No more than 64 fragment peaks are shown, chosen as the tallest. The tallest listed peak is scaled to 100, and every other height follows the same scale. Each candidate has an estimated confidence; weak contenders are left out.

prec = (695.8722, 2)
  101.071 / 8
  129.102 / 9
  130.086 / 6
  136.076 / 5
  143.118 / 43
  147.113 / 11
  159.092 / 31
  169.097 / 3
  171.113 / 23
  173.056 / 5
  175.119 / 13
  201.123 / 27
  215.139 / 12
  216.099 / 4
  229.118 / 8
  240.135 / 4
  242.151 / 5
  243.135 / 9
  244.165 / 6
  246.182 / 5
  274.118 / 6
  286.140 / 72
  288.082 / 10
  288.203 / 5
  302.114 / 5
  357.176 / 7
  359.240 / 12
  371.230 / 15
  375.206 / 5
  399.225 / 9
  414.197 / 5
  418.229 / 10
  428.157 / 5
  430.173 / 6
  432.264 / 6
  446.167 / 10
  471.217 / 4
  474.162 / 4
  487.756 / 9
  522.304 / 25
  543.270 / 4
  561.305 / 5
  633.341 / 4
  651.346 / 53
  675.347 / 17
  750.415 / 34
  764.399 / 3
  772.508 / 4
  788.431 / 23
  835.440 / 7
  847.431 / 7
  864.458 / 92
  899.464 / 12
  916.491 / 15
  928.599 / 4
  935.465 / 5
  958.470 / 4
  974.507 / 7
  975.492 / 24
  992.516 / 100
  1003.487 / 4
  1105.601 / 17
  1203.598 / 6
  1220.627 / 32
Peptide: GIDIQNVEYALR - very high
Modifications: none
Molecular formula: C61H99N17O20
Bonds covered: 10 of 11
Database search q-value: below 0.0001
From protein: Phenylalanine--tRNA ligase beta subunit (pheT, F0R9Z1)
Position in protein: 377-388
Stretches of unproven order: G1-I2
Explained peaks: 101.071 [imm Q], 136.076 [imm Y], 143.118 [a2], 171.113 [b2], 175.119 [y1], 201.123 [int. ID-CO], 229.118 [int. ID], 242.151 [int. IQ], 286.140 [b3], 288.203 [y2], 357.176 [int. DIQ], 359.240 [y3], 371.230 [a4], 399.225 [b4], 471.217 [int. DIQN], 487.756 [y8-H2O++], 522.304 [y4], 633.341 [y5-H2O], 651.346 [y5], 750.415 [y6], 847.431 [y7-NH3], 864.458 [y7], 974.507 [y8-H2O], 975.492 [y8-NH3], 992.516 [y8], 1105.601 [y9], 1203.598 [y10-NH3], 1220.627 [y10]
Further peaks fit a co-eluting peptide: GDDWQINEWVK/2 at m/z 695.33, with 147.113 [y1], 173.056 [b2], 246.182 [y2], 288.082 [b3], 432.264 [y3], 474.162 [b4], 561.305 [y4], 675.347 [y5], 788.431 [y6], 916.491 [y7]

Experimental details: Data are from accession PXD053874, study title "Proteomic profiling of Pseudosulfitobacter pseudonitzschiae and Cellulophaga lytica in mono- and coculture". Organisms in this study: Cellulophaga lytica and Pseudosulfitobacter pseudonitzschiae. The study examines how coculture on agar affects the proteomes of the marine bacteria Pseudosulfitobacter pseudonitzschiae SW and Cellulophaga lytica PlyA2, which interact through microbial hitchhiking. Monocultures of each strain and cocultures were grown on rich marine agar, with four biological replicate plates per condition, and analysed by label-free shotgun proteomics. Recorded for this sample: material: cells from agar colonies; medium: RMAR agar (1.2% agar). The peptides result from digestion with trypsin. Acquisition details: instrument Orbitrap Exploris 480, fragmentation HCD.